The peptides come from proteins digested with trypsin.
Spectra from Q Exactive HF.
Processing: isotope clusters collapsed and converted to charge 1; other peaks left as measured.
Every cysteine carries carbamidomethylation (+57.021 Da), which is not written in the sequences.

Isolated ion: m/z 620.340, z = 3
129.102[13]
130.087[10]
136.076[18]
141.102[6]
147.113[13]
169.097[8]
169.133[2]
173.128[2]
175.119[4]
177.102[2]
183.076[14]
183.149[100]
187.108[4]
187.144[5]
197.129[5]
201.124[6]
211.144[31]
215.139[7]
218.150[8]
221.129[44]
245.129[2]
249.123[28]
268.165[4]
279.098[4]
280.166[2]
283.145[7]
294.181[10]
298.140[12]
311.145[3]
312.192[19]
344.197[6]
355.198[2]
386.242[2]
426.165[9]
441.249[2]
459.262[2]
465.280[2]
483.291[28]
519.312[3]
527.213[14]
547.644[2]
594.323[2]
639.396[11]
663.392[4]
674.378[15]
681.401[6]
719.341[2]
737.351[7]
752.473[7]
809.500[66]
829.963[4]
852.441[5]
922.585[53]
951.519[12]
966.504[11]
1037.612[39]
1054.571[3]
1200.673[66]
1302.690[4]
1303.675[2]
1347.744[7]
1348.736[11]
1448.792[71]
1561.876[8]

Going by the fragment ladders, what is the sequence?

From precursor m/z 620.340 and charge 3+, the neutral mass comes to 1857.998 Da.

y fragments, read from the C-terminus, starting with one water and one proton (19.018):
y1 147.113: +128.095 = K
y2 218.150: +71.037 = A
y4 386.242: +168.092 = a gap, perhaps A + P
y5 483.291: +97.049 = P
y6 639.396: +156.105 = R
y7 752.473: +113.077 = L/I
y8 809.500: +57.027 = G
y9 922.585: +113.085 = L/I
y10 1037.612: +115.027 = D
y11 1200.673: +163.061 = Y
y12 1347.744: +147.071 = F
y13 1448.792: +101.048 = T
y14 1561.876: +113.084 = L/I
From the last y ion to the intact peptide (MH+): 297.13 = an open gap

The steps fix <gap 297.13>LTFYDLGLRP<gap 168.092>AK, where a mass stands for residues that they leave open. Mass does not tell L from I, so L stands for either.

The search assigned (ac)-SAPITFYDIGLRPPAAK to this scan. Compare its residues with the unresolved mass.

(ac)-SAP weighs 297.132, for the gap of 297.13.
PA weighs 168.090, for the gap of 168.092.
Whole peptide: calculated 1857.999 Da, measured 1857.998.

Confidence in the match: 0.99
Peak labels: 147.113 is y1, 218.150 is y2, 386.242 is y4, 483.291 is y5, 639.396 is y6, 752.473 is y7, 809.500 is y8, 922.585 is y9, 1037.612 is y10, 519.312 is y10²⁺, 1200.673 is y11, 1347.744 is y12, 674.378 is y12²⁺, 1448.792 is y13, 1561.876 is y14, 829.963 is y15²⁺, 298.140 is b3, 129.102 is y1-H2O, 130.087 is y1-NH3, 201.124 is y2-NH3, 183.076 is b2-H2O, 141.102 is int(AP-CO), 169.097 is int(AP), 183.149 is int(PI-CO), 187.144 is int(IT-CO), 197.129 is int(IT-H2O), 211.144 is int(PI), 215.139 is int(IT), 221.129 is int(TF-CO), 249.123 is int(TF), 279.098 is int(YD), 294.181 is int(PIT-H2O), 312.192 is int(PIT), 426.165 is int(FYD), 459.262 is int(PITF), 527.213 is int(TFYD), 737.351 is int(PITFYD), 136.076 is imm. Y